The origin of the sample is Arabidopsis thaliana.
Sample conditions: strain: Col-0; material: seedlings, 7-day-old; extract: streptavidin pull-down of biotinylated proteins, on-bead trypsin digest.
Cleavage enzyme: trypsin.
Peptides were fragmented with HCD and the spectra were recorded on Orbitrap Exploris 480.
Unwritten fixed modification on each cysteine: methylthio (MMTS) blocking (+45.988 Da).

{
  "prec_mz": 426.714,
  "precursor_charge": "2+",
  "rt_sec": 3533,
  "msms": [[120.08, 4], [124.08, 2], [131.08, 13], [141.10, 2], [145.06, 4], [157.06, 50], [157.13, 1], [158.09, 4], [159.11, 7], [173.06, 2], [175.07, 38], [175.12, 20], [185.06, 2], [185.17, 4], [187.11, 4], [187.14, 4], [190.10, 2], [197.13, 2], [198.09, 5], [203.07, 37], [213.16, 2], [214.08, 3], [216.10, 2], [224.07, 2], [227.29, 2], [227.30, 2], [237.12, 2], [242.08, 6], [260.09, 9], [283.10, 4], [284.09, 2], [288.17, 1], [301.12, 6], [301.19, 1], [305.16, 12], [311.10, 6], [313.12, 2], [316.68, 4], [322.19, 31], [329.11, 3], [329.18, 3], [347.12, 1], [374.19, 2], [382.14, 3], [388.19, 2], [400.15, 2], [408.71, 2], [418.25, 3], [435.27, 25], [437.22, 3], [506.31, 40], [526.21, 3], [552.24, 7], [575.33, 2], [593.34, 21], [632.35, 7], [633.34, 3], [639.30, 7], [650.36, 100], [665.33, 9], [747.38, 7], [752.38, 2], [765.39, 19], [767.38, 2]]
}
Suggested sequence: SDGSALFR 99%
Formula: C36H57N11O13
Explained intensity: 71%
Cleavages seen: 7 of 7
Peptide ends: one end was not made by the enzyme
Residues whose order the peaks leave open: none
What each peak is: y1 at 175.12, y2 at 322.19, y3 at 435.27, y4 at 506.31, y5 at 593.34, y6 at 650.36, y7 at 765.39, b2 at 203.07, b3 at 260.09, b4 at 347.12, y1-NH3 at 158.09, y2-NH3 at 305.16, y3-NH3 at 418.25, y5-H2O at 575.33, y5-H2O^2 at 288.17, y6-H2O at 632.35, y6-H2O^2 at 316.68, y7-H2O at 747.38, y7-H2O^2 at 374.19, b2-H2O at 185.06, b3-H2O at 242.08, b4-H2O at 329.11, b5-H2O at 400.15, a2 at 175.07, int. GS at 145.06, int. DG at 173.06, int. GSA-H2O at 198.09, int. GSA at 216.10, int. GSAL at 329.18, Imm-F at 120.08